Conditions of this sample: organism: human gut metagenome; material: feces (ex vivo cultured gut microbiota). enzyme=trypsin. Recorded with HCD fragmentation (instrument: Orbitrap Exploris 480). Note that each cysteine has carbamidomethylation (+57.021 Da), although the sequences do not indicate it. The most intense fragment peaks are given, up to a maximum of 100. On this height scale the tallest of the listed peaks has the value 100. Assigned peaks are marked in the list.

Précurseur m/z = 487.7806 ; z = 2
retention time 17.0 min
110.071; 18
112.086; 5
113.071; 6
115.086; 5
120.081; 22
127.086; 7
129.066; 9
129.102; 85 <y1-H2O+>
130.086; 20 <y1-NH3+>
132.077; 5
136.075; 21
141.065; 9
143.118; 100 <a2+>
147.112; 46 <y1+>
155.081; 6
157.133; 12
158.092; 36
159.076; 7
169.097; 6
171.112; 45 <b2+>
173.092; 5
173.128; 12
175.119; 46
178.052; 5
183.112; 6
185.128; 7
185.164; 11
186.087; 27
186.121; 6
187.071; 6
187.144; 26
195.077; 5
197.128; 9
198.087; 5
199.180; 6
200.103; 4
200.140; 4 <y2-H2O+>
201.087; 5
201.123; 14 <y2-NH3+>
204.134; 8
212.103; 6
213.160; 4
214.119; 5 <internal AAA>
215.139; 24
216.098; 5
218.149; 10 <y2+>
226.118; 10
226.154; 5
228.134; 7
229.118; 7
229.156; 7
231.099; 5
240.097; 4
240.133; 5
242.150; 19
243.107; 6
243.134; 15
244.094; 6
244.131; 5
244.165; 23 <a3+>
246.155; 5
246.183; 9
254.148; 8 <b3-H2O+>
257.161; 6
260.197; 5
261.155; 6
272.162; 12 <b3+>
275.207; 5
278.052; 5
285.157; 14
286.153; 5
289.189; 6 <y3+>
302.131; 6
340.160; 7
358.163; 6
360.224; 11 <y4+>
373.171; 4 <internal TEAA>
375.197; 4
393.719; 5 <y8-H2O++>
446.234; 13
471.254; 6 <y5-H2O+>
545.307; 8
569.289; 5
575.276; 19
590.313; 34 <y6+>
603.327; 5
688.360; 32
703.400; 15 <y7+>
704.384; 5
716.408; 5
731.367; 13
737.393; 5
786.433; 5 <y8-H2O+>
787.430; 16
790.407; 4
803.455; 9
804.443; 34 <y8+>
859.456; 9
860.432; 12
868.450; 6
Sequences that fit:
1. AVTLTEAAAK, firm, 99%
Elemental formula: C42H75N11O15 | Precursor mass error: +2.3 ppm | Cleavages seen: 7 of 9 | Order not shown by the fragments: A1-V2, T5-E6